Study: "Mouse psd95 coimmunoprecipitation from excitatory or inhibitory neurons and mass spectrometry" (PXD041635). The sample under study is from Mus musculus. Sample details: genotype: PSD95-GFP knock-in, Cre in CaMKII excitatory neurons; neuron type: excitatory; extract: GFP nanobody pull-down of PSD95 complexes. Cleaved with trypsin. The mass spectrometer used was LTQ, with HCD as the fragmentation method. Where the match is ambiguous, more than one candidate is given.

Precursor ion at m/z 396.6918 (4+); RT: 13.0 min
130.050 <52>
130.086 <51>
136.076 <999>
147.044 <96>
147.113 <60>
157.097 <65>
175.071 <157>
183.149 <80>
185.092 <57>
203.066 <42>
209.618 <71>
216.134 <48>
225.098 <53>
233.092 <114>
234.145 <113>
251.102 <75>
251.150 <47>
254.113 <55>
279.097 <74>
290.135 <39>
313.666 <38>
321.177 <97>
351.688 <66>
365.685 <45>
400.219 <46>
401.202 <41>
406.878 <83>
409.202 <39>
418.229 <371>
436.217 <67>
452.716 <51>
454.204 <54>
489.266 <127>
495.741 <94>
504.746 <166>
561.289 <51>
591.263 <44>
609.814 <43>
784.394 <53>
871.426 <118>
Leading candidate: YDSPLHSASHAPSSK (confident, 99%)
Modified residues: none
Error: +0.3 ppm
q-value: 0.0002
Protein match: Actin-binding LIM protein 1 (Ablim1, Q8K4G5)
Location: 721-735
Measured neutral mass: 1582.738 Da
Residues the ladder does not order: Y1-D2, A8-S9
Annotated peaks:
130.086,y1-17
136.076,Imm-Y
147.113,y1
157.097,internal-SP-28
175.071,internal-SS
185.092,internal-SP
203.066,internal-DS
209.618,y4^2
216.134,y2-18
225.098,internal-HS
234.145,y2
251.102,a2
251.150,internal-LH
279.097,b2
313.666,y6^2
321.177,y3
400.219,y4-18
401.202,y4-17
406.878,y12^3
418.229,y4
436.217,y9^2
489.266,y5
495.741,y10-18^2
504.746,y10^2
561.289,y11^2
609.814,y12^2
784.394,y8
871.426,y9